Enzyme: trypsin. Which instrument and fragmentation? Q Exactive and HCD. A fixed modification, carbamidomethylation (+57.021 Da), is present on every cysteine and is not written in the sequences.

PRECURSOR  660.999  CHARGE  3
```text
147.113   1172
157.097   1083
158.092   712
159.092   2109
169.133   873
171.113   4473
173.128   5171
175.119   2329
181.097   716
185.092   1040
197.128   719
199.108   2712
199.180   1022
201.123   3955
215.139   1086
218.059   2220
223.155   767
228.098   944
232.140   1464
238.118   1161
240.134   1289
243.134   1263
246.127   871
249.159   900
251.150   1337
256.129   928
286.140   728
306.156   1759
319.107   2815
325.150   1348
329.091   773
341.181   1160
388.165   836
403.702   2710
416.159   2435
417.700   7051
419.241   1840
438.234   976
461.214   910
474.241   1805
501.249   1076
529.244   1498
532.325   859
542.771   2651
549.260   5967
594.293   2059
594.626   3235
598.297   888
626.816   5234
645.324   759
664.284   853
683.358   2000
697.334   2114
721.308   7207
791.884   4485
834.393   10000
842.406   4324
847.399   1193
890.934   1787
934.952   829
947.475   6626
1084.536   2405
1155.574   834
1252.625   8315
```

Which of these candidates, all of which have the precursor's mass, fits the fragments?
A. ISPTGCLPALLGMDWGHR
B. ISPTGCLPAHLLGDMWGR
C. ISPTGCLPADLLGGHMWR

Option: B; peptide: ISPTGCLPAHLLGDMWGR.

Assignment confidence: secure, 99%
Peak labels: 175.119 -> y_1 +R | 232.140 -> y_2 +G | 549.260 -> y_4 +MW | 664.284 -> y_5 +D | 721.308 -> y_6 +G | 834.393 -> y_7 +L | 417.700 -> y_7++ | 947.475 -> y_8 +L | 474.241 -> y_8++ | 1084.536 -> y_9 +H | 542.771 -> y_9++ | 1155.574 -> y_10 +A | 1252.625 -> y_11 +P | 626.816 -> y_11++ | 683.358 -> y_12++ +L | 791.884 -> y_14++ +GC | 842.406 -> y_15++ +T | 890.934 -> y_16++ +P | 594.293 -> y_16+++ | 201.123 -> b_2 +IS | 158.092 -> y_1-NH3 | 438.234 -> b_5-H2O | 173.128 -> a_2 | 157.097 -> int(SP-CO) | 171.113 -> int(LG) | 181.097 -> int(PT-H2O) | 185.092 -> int(SP) | 199.108 -> int(PT) | 218.059 -> int(GC) | 223.155 -> int(HL-CO) | 238.118 -> int(PTG-H2O) | 251.150 -> int(HL) | 256.129 -> int(PTG) | 286.140 -> int(SPT) | 306.156 -> int(PAH) | 319.107 -> int(TGC) | 416.159 -> int(PTGC) | 419.241 -> int(LPAH) | 529.244 -> int(PTGCL) | 532.325 -> int(PAHLL) | 159.092 -> immonium W | 594.626 -> y_16+++ M+1